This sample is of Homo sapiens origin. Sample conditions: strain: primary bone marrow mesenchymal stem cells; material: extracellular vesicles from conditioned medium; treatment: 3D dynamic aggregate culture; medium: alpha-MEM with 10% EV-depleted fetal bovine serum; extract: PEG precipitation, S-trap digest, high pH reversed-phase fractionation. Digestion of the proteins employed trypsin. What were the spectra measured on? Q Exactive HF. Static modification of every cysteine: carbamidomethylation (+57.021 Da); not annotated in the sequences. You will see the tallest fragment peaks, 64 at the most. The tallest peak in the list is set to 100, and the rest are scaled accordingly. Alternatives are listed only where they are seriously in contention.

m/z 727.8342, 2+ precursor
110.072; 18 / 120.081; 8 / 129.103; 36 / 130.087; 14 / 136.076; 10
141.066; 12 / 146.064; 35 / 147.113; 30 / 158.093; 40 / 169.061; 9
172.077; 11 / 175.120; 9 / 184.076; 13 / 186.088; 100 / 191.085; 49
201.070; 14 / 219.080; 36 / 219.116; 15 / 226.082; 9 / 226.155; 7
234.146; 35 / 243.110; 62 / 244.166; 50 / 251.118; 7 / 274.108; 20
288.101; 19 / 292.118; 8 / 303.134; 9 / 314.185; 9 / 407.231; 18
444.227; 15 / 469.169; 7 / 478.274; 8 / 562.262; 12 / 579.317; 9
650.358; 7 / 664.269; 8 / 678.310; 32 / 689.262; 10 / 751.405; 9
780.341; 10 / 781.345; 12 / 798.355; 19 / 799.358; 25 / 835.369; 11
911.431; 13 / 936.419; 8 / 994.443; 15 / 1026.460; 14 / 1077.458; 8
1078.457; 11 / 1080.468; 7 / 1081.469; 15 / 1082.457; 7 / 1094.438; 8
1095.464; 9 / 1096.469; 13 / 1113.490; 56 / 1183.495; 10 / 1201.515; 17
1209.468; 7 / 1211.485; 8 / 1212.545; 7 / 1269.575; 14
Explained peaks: 147.113 y1, 244.166 y2, 407.231 y3, 579.317 y5, 650.358 y6, 751.405 y7, 911.431 y8, 1026.460 y9, 1113.490 y10, 1269.575 y12, 186.088 b2, 243.110 b3, 129.103 y1-H2O, 130.087 y1-NH3, 226.155 y2-H2O, 1096.469 y10-NH3, 169.061 b2-NH3, 226.082 b3-NH3, 158.093 a2, 136.076 Imm-Y
Best hit: NAGVSDCTATAYPK, probability 99%
Modifications: only the fixed ones | Formula: C60H95N17O23S | Bond coverage: 11 of 13 | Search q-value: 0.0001 | Organism: Homo sapiens | Measured neutral mass: 1453.654 Da